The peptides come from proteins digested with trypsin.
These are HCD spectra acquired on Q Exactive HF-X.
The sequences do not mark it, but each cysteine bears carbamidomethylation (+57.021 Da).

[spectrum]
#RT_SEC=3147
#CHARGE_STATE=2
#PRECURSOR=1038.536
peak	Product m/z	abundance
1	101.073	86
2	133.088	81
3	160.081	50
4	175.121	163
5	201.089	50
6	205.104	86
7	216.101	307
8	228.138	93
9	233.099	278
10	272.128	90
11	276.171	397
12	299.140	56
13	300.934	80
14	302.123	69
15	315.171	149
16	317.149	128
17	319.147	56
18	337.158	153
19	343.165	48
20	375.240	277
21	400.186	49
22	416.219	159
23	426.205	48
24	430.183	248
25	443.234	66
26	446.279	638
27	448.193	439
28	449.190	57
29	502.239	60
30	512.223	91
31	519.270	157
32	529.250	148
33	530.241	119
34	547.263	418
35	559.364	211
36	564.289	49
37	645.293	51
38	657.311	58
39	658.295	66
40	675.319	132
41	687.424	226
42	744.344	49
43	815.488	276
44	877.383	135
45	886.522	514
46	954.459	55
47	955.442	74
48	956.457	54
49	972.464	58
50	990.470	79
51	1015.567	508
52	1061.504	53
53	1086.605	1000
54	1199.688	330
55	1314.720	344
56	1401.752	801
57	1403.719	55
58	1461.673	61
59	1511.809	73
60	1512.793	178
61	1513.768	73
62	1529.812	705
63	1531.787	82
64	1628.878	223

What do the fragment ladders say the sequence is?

The precursor has m/z 1038.536 and charge 2+, which gives a neutral mass of 2075.057 Da.

Start at 19.018 (water plus a proton) and follow the y series from the C-terminus:
y1 175.121: +156.103 = R
y2 276.171: +101.050 = T
y3 375.240: +99.069 = V
y4 446.279: +71.039 = A
y5 559.364: +113.085 = L/I
y6 687.424: +128.060 = Q
y7 815.488: +128.064 = Q
y8 886.522: +71.034 = A
y9 1015.567: +129.045 = E
y10 1086.605: +71.038 = A
y11 1199.688: +113.083 = L/I
y12 1314.720: +115.032 = D
y13 1401.752: +87.032 = S
y14 1529.812: +128.060 = Q
y15 1628.878: +99.066 = V
The whole peptide (MH+) lies 447.19 above the last y ion, matching a stretch of undetermined residues

b series | from N-terminus | start H+ (1.007):
b2 233.099: +232.092 = possibly M + T
b4 448.193: +215.094 = possibly N + T, or Q + S
b5 547.263: +99.070 = V
b6 675.319: +128.056 = Q
b8 877.383: +202.064 = possibly A + M, or D + S
b9 990.470: +113.087 = L/I
b10 1061.504: +71.034 = A

These singly charged ions give only part of the sequence: (232.092 Da)(215.094 Da)VQSDLAEAQQLAVTR. L is written for L/I.

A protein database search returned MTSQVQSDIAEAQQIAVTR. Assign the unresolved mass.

- MT: calculated 232.088, observed 232.092
- SQ: calculated 215.091, observed 215.094
Its calculated mass is 2075.032 Da, and the precursor gives 2075.057.

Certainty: 0.99
Fragment matches: 175.121 y1; 276.171 y2; 375.240 y3; 446.279 y4; 559.364 y5; 687.424 y6; 815.488 y7; 886.522 y8; 1015.567 y9; 1086.605 y10; 1199.688 y11; 1314.720 y12; 1401.752 y13; 1529.812 y14; 1628.878 y15; 233.099 b2; 448.193 b4; 547.263 b5; 675.319 b6; 877.383 b8; 990.470 b9; 1061.504 b10; 1511.809 y14-H2O; 1512.793 y14-NH3; 302.123 b3-H2O; 430.183 b4-H2O; 529.250 b5-H2O; 657.311 b6-H2O; 658.295 b6-NH3; 744.344 b7-H2O; 972.464 b9-H2O; 205.104 a2; 519.270 a5; 201.089 AE internal; 216.101 SQ internal; 228.138 QV internal; 272.128 AEA internal; 299.140 TSQ-H2O internal; 315.171 SQV internal; 317.149 TSQ internal; 400.186 AEAQ internal; 416.219 TSQV internal; 443.234 SQVQ internal; 101.073 immonium Q